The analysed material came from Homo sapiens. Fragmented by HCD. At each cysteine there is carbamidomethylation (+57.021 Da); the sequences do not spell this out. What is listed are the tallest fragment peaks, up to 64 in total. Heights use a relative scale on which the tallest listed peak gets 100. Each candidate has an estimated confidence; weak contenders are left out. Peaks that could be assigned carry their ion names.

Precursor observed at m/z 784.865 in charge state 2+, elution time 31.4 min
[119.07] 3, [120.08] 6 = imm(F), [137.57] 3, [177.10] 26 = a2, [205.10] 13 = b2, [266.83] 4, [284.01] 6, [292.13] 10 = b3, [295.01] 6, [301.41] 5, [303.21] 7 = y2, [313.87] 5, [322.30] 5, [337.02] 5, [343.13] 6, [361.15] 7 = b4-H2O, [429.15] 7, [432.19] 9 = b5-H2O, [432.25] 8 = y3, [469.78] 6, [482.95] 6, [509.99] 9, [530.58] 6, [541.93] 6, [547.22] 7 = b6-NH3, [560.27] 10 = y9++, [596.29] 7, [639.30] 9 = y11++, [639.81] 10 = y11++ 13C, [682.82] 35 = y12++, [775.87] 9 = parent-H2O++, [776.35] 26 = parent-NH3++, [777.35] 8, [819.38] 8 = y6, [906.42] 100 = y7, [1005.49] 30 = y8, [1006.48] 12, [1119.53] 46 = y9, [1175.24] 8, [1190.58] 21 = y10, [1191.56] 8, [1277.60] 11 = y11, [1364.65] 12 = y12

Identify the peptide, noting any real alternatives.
{"GFSSANVSEEEERK": "99%"}

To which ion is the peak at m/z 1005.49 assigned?
The peak at m/z 1005.49 comes from y8, that is, the last 8 residues (VSEEEERK), charge 1+.

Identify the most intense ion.
The peak at m/z 906.42 is y7: the last 7 residues (SEEEERK), charge 1+.